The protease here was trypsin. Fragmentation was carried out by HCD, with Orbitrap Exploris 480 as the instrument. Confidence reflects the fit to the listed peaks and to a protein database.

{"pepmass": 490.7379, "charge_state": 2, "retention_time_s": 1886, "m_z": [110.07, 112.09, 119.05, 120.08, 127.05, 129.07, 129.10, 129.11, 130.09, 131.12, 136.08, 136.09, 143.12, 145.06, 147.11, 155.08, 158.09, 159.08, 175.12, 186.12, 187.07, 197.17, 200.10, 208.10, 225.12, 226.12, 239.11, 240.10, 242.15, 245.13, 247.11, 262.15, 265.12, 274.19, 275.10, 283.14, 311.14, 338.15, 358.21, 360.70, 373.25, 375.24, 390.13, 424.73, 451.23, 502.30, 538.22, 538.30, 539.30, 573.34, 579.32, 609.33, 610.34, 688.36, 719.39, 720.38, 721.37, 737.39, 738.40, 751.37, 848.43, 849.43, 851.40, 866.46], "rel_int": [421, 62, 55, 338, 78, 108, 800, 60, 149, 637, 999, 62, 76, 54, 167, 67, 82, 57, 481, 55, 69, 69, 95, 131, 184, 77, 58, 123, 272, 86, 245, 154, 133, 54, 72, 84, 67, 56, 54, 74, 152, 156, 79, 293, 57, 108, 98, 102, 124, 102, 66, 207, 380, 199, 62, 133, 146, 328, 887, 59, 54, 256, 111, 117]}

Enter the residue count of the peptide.
It contains 8 residues.

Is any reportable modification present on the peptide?
None.

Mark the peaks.
- 112.09: immonium R-17
- 129.11: immonium R
- 136.08: immonium Y
- 158.09: y1-17
- 175.12: y1
- 265.12: a2
- 274.19: y2
- 275.10: b2-18
- 373.25: y3
- 390.13: b3-18
- 502.30: y4
- 573.34: y5
- 688.36: y6

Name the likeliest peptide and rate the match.
EYDAEVVR, probability 0.99

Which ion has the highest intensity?
The annotation at m/z 136.08 is immonium Y, which stands for the immonium ion of tyrosine.